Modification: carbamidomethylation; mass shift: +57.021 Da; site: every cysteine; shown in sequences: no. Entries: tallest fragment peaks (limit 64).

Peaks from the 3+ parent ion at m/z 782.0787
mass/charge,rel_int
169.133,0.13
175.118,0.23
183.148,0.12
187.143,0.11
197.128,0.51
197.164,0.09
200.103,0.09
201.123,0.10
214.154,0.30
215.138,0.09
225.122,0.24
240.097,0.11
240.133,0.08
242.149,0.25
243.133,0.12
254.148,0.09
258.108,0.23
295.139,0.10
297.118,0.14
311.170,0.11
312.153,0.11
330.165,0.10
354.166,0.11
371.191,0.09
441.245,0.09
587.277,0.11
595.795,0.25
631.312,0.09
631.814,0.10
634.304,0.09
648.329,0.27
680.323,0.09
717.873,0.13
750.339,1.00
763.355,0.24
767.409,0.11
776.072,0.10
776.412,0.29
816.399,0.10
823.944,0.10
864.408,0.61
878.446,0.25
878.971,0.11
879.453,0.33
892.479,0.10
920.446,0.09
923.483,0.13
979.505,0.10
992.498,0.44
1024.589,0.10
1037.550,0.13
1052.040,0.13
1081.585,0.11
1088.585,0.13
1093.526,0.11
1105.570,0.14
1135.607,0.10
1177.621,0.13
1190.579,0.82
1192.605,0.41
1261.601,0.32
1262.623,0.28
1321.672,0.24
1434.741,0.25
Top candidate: QLEQAQLVIESIKTDAETTAR, very likely, 90%
Mods: none; Protein's organism: Phaeocystis antarctica; Measured neutral mass: 2343.214 Da; Residues the ladder does not order: Q1-L2, Q4-Q6, A16-A20
Matched peaks:
y8: 864.408
y9: 992.498
y11: 1192.605
y16-NH3++: 879.453
a2: 214.154
precursor-NH3+++: 776.412
y6: 648.329
b2: 242.149
y13: 1434.741
y7: 763.355
b2-NH3: 225.122
y12: 1321.672
y1: 175.118
int EQ: 258.108
y10: 1105.570
y13++: 717.873
y19++: 1052.040
int LE: 243.133
int EQ-H2O: 240.097
y16-H2O++: 878.971
y14++: 767.409
b3-NH3: 354.166
int IES-H2O: 312.153
b8-H2O: 892.479
int IES: 330.165
b10-NH3: 1135.607
int SI: 201.123
precursor-H2O+++: 776.072
y15++: 823.944
y6-NH3: 631.312
b3: 371.191
int QA: 200.103
int LE-CO: 215.138
int QAQL: 441.245

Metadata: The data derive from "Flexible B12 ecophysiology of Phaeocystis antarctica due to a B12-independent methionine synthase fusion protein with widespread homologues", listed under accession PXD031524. This sample is of Phaeocystis antarctica origin. The digest was prepared with trypsin. The instrument in this experiment was Q Exactive.